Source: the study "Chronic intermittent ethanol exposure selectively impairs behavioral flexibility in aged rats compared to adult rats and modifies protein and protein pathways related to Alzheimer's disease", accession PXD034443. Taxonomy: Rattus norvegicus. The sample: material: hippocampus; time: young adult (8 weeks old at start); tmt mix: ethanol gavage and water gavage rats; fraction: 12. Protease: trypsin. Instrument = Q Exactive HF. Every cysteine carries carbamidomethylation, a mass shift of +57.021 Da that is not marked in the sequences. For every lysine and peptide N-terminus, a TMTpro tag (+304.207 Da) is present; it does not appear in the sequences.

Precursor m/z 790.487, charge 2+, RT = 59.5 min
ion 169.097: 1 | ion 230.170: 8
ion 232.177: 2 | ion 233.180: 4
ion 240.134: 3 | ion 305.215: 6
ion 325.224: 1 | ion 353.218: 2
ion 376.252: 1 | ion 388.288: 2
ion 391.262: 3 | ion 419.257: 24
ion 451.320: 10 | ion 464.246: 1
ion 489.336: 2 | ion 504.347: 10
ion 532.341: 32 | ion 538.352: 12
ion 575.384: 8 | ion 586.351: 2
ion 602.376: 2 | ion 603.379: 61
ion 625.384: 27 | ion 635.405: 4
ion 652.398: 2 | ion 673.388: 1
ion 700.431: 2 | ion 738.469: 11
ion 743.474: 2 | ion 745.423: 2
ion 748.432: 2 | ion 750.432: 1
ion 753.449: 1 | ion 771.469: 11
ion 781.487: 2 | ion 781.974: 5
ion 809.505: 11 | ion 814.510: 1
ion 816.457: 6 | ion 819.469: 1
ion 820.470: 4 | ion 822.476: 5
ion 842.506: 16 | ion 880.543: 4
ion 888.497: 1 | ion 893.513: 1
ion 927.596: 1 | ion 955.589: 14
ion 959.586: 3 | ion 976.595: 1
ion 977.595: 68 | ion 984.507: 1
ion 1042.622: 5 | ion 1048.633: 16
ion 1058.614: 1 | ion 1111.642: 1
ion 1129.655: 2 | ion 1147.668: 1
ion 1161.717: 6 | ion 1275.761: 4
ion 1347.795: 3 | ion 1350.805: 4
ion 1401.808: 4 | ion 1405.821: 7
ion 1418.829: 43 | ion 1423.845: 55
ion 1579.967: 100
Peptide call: NLAPAAISSK (prob. 99%)
PTMs: only the fixed ones
Molecular formula: C58[13C]14H124N14[15N]4O20
Explained intensity: 73%
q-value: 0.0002
Protein match: Protein bassoon (Bsn, O88778)
Position in protein: 3342-3351
Species: Rattus norvegicus
Observed mass: 1578.959 Da
Order not shown by the fragments: none
What each peak is: 1579.967: precursor, 977.595: y7, 603.379: b3, 532.341: b2, 625.384: y3, 419.257: b1, 842.506: b6, 1048.633: y8, 955.589: b7, 538.352: y2, 738.469: y4, 809.505: y5, 771.469: b5, 504.347: a2, 451.320: y1, 575.384: a3, 305.215: intact tag, 1161.717: y9, 781.974: precursor-NH3 2+, 1042.622: b8, 880.543: y6, 240.134: int(APA), 959.586: y7-H2O, 391.262: a1, 743.474: a5, 1129.655: b9, 586.351: b3-NH3, 700.431: b4, 781.487: precursor-H2O 2+, 353.218: int(LAPA), 814.510: a6, 927.596: a7, 1111.642: b9-H2O, 169.097: int(AP)